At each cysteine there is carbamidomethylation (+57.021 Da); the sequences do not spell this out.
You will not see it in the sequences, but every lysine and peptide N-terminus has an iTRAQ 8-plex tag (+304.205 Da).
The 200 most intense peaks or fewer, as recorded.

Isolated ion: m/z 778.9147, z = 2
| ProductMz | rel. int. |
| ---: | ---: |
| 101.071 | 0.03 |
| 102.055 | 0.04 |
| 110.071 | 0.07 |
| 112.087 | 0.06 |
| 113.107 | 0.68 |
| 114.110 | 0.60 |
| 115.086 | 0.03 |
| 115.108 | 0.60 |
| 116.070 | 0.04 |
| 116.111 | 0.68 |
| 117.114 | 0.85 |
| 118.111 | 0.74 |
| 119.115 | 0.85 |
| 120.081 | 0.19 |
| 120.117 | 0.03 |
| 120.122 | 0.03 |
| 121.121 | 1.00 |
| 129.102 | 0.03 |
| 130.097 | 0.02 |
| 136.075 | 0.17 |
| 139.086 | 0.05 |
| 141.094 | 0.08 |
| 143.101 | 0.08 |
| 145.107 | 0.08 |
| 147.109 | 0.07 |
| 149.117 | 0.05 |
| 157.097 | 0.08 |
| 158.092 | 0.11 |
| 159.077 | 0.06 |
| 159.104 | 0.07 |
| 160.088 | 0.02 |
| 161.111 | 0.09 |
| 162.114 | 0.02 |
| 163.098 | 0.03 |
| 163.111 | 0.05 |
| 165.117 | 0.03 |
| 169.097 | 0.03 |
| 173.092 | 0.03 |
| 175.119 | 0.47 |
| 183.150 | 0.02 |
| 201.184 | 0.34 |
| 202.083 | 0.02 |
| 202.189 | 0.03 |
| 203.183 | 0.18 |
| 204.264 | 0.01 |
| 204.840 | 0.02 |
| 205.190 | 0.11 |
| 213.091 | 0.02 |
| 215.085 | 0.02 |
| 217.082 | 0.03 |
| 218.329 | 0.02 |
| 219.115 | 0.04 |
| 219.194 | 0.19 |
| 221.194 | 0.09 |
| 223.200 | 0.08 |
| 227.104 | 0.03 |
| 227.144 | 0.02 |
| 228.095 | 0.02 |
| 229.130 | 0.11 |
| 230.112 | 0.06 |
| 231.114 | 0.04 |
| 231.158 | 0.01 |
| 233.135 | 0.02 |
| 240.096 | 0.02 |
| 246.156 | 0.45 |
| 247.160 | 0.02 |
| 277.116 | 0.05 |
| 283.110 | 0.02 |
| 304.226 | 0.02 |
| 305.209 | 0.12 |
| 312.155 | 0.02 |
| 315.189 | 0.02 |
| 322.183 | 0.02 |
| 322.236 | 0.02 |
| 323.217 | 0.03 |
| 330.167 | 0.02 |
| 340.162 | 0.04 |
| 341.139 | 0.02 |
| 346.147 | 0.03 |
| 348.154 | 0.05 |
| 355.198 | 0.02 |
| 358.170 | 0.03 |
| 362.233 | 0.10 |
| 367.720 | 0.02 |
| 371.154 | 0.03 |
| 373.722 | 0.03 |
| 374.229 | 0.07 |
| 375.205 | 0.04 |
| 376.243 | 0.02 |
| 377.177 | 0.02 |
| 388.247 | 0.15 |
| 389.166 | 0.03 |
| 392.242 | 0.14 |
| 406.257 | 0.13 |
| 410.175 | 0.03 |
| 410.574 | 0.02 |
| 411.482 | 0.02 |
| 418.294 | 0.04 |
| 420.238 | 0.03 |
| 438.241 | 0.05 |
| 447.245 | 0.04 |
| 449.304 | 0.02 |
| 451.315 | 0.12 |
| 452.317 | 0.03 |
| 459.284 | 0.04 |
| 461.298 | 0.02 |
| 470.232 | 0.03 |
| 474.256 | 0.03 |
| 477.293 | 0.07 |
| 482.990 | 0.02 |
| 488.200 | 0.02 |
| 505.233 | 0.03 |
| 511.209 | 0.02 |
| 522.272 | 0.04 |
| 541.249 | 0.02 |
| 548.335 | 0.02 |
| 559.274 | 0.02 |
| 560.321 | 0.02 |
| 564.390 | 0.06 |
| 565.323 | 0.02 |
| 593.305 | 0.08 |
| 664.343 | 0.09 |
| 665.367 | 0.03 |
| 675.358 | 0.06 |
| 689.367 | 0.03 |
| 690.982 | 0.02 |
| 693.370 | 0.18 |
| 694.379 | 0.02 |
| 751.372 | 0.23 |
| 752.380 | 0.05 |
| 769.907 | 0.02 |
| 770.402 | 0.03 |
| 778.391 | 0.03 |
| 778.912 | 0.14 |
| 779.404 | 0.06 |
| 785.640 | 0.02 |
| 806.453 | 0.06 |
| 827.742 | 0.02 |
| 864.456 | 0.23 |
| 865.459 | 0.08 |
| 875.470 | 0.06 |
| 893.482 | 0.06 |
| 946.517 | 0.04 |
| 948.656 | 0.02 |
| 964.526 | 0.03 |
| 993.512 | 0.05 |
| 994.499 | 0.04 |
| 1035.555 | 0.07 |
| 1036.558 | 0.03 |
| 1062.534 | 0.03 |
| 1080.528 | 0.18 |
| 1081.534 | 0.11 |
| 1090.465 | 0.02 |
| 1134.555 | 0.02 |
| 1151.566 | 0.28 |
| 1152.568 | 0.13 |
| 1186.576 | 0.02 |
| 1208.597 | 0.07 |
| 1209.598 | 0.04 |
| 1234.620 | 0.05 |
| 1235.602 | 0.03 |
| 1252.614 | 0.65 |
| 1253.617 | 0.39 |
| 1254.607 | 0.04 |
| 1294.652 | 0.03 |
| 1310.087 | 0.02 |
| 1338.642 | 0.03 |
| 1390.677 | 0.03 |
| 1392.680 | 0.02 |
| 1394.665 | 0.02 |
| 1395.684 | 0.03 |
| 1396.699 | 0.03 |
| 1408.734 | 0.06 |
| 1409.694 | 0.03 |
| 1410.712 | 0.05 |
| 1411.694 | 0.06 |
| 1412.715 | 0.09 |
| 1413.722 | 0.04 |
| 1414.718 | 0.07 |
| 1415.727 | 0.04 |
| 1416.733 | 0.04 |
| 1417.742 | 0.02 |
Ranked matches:
- TASEISAAFEAR (confidence 99%)
Error: -0.0 ppm
Matched intensity: 60%
Bond coverage: 11 of 11
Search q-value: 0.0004
Protein: peptidylprolyl isomerase (PTTT1_LOCUS9763, A0A8J9S1Y0)
Protein positions: 198-209
Organism: Phaeodactylum tricornutum
Stretches of unproven order: none
Interpreted peaks:
tag reporter	121.12
tag reporter	117.11
tag reporter	119.12
tag reporter	118.11
tag reporter	113.11
tag reporter	116.11
tag reporter	115.11
tag reporter	114.11
y1	175.12
y2	246.16
y11	1151.57
y7	751.37
y8	864.46
y10	1080.53
b4	693.37
precursor 2+	778.91
y11 isotope	1152.57
b1	406.26
y10 isotope	1081.53
y1-NH3	158.09
y2-NH3	229.13
y6	664.34
y8 isotope	865.46
y5	593.31
b8	1035.56
b2	477.29
Imm-R-NH3	112.09
internal SAA	230.11
b6-H2O	875.47
b5	806.45
b4-H2O	675.36
b6	893.48
y9	993.51
internal AFE	348.15
y7 isotope	752.38
y3	375.21
y4	522.27
b7-H2O	946.52
Imm-E	102.06
b2-H2O	459.28
y4-NH3	505.23
b8 isotope	1036.56
b7	964.53
tag reporter	120.12
y3-NH3	358.17
tag reporter	120.12
precursor-NH3 2+	770.40
y10-H2O	1062.53
internal SEI	330.17
y11-NH3	1134.56
a2	449.30
b4 isotope	694.38
internal SEI-H2O	312.16
y2 isotope	247.16
precursor-H2O 2+	769.91

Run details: The sample was prepared from Phaeodactylum tricornutum. The enzyme used for digestion was trypsin. The instrument used was LTQ Orbitrap Velos.